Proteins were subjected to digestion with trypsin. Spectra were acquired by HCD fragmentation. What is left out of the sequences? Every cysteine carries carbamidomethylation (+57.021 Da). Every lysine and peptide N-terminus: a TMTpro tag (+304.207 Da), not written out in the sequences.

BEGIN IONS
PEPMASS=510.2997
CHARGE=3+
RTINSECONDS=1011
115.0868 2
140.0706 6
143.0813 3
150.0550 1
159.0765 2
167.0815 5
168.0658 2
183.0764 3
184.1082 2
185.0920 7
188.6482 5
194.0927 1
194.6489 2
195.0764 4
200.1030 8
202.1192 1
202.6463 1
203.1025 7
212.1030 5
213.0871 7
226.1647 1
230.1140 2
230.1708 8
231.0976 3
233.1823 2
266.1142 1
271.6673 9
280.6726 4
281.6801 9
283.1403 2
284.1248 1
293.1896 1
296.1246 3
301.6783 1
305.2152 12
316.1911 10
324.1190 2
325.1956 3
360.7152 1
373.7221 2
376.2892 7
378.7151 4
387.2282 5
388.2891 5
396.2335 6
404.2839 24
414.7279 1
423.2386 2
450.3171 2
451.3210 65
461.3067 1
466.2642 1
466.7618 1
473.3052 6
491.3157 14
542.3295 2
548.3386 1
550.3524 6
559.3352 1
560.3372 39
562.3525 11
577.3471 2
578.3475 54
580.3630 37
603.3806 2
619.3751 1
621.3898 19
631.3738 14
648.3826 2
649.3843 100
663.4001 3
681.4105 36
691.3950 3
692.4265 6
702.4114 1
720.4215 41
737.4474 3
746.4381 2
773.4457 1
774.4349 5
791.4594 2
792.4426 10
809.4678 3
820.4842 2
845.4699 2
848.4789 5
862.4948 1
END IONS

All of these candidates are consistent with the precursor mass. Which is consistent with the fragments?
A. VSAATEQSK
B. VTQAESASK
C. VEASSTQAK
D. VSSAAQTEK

D; VSSAAQTEK.

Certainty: 0.99
Matched peaks: 451.32 y1; 226.16 y1 2+; 580.36 y2; 681.41 y3; 809.47 y4; 404.28 b1; 491.32 b2; 578.35 b3; 649.38 b4; 720.42 b5; 848.48 b6; 562.35 y2-H2O; 281.68 y2-H2O 2+; 663.40 y3-H2O; 791.46 y4-H2O; 792.44 y4-NH3; 396.23 y4-H2O 2+; 862.49 y5-H2O; 473.31 b2-H2O; 560.34 b3-H2O; 631.37 b4-H2O; 702.41 b5-H2O; 376.29 a1; 550.35 a3; 621.39 a4; 692.43 a5; 820.48 a6; 115.09 AA-CO internal; 143.08 AA internal; 159.08 SA internal; 200.10 AQ internal; 202.12 QT-CO internal; 203.10 TE-CO internal; 212.10 QT-H2O internal; 213.09 TE-H2O internal; 230.11 QT internal; 231.10 TE internal; 305.22 tag ion